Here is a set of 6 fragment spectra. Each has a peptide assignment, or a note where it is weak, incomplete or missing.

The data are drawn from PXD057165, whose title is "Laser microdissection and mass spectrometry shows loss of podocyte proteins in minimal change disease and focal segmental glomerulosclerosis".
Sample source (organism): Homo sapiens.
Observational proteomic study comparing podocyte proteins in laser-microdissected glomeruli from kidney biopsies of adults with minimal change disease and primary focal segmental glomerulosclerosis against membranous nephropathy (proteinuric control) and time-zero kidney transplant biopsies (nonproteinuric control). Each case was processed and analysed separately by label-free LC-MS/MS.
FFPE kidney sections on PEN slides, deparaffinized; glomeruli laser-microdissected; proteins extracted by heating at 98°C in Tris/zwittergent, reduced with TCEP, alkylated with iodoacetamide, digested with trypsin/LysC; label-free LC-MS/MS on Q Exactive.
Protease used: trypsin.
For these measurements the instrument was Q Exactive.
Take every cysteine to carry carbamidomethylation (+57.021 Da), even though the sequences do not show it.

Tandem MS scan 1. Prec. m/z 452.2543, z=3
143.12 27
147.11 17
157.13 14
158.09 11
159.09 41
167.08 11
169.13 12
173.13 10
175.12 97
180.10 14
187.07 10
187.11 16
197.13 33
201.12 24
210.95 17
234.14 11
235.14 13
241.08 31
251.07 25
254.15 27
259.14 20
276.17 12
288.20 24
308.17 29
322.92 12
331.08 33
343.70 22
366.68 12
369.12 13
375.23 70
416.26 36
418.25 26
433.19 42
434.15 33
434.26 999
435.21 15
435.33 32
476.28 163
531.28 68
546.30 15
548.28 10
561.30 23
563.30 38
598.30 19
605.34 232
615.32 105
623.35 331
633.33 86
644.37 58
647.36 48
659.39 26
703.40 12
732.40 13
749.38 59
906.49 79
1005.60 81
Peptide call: QK(me)FQSVFTVTR
Assignment confidence: highly likely
Share of listed intensity explained: 36%; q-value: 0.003; Neutral mass: 1353.741 Da
Fragment assignments:
* 158.09 = y_1-NH3+
* 175.12 = y_1+
* 254.15 = b_2-NH3+
* 259.14 = y_2-NH3+
* 276.17 = y_2+
* 308.17 = b_5-H2O++
* 375.23 = y_3+
* 476.28 = y_4+
* 546.30 = b_4+
* 605.34 = y_5-H2O+
* 615.32 = b_5-H2O+
* 623.35 = y_5+
* 633.33 = b_5+
* 732.40 = b_6+

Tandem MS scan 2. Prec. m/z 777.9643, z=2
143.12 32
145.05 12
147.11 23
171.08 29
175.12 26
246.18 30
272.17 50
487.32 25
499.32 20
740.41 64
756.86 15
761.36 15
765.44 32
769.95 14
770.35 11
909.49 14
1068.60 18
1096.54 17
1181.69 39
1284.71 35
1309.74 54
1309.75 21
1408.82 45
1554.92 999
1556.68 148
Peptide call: K(me)KVEAQLQELQVK
Assignment confidence: more likely than not
Not ruled out: KK(me)VEAQLQELQVK [less likely]
The site of the modification is ambiguous.
Neutral mass: 1553.914 Da
Fragment assignments, taking the likeliest candidate:
* 147.11 = y_1+
* 246.18 = y_2+
* 487.32 = y_4+
* 499.32 = b_4+
* 1068.60 = b_9+
* 1181.69 = b_10+
* 1284.71 = y_11+
* 1309.74 = b_11+
* 1408.82 = b_12+
* 1554.92 = prec+

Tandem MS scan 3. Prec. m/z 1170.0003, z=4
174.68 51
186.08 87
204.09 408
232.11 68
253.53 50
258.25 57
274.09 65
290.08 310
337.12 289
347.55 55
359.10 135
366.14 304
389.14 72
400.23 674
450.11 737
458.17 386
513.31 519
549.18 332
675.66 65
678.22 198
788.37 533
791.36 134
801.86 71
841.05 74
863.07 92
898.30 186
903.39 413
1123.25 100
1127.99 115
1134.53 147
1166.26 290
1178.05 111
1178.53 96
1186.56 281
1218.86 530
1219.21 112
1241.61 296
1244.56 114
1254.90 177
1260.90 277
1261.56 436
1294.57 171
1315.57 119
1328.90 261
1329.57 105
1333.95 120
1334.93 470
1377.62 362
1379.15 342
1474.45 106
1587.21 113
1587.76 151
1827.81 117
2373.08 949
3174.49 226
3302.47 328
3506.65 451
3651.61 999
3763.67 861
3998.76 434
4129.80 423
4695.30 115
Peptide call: CECVEGYQFSDEGTCVAVVDQRPINYCETGLHN(deam)CDIPQR
Assignment confidence: highly likely
Share of listed intensity explained: 36%; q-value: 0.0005; Neutral mass: 4675.972 Da
Fragment assignments:
* 290.08 = b_2+
* 389.14 = int ECV
* 400.23 = y_3+
* 450.11 = b_3+
* 513.31 = y_4+
* 549.18 = b_4+
* 678.22 = b_5+
* 788.37 = y_6+
* 791.36 = y_19+++
* 898.30 = b_7+
* 903.39 = y_7+
* 1186.56 = y_19++
* 1294.57 = y_11-NH3+
* 1587.21 = y_27++
* 3302.47 = y_28+
* 3651.61 = y_31+

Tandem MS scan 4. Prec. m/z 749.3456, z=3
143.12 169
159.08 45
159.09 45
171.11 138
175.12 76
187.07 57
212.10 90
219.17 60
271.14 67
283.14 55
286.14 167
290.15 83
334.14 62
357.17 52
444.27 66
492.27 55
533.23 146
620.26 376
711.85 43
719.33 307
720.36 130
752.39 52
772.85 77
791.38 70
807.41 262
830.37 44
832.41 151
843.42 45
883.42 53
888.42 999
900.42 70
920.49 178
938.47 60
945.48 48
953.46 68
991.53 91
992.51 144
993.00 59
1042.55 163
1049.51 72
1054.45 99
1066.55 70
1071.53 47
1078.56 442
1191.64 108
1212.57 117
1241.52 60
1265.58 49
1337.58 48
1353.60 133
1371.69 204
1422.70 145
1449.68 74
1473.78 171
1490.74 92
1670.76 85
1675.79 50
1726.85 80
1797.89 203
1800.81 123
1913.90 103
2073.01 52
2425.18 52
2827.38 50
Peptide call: GEFLESDSVSVSVPWDDSLR with a sodium ion in place of a proton (+21.982 Da) (unlocalised)
Assignment confidence: about even
Neutral mass: 2245.015 Da
Fragment assignments:
* 159.08 = a_2+
* 159.09 = W immonium
* 175.12 = y_1+
* 187.07 = b_2+
* 334.14 = b_3+
* 791.38 = y_6+
* 888.42 = y_7+
* 1241.52 = b_12-H2O+
* 1670.76 = y_15+

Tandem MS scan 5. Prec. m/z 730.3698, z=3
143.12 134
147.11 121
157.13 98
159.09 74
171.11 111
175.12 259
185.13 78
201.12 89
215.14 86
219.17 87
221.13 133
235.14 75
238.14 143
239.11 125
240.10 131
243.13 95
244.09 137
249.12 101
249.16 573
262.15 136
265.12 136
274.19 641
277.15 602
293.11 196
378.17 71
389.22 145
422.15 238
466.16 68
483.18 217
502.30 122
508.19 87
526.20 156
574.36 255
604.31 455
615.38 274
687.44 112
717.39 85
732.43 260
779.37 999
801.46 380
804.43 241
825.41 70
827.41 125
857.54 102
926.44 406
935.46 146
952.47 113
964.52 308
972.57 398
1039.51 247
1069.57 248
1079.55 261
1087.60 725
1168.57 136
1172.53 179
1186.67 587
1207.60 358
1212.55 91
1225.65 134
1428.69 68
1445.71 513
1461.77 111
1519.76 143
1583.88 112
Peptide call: IAQDLEMYGINYFEIKNK
Assignment confidence: less likely
Not ruled out: IAQDLEMYGVNYFEIK(me)NK [less likely]
The evidence is split between these peptides.
Neutral mass: 2188.088 Da
Fragment assignments, taking the likeliest candidate:
* 147.11 = y_1+
* 157.13 = a_2+
* 185.13 = b_2+
* 1225.65 = y_10+
* 1519.76 = y_12+

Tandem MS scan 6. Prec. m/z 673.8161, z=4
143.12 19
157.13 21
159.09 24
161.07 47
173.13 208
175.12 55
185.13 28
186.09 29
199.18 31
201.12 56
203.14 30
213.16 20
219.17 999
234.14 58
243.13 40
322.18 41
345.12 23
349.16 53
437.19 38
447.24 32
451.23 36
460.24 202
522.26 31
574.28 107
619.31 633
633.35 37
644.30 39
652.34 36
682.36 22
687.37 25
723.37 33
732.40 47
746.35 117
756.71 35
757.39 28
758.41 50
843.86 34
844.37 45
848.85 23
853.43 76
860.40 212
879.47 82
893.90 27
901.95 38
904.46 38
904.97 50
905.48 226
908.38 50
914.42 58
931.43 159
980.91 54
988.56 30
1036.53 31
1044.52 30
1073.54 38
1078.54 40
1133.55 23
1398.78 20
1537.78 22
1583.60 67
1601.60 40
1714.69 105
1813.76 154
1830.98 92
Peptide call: GADQAELEEIAFDSSLVFIPAEFR + a calcium ion in place of two protons (+37.947 Da) (site open)
Assignment confidence: about even
Neutral mass: 2691.235 Da
Fragment assignments:
* 175.12 = y_1+
* 322.18 = y_2+
* 451.23 = y_3+
* 522.26 = y_4+
* 619.31 = y_5+
* 633.35 = y_11++
* 732.40 = y_6+
* 879.47 = y_7+
* 1133.55 = y_20-NH3++
* 1583.60 = b_15-H2O+
* 1601.60 = b_15+
* 1714.69 = b_16+
* 1813.76 = b_17+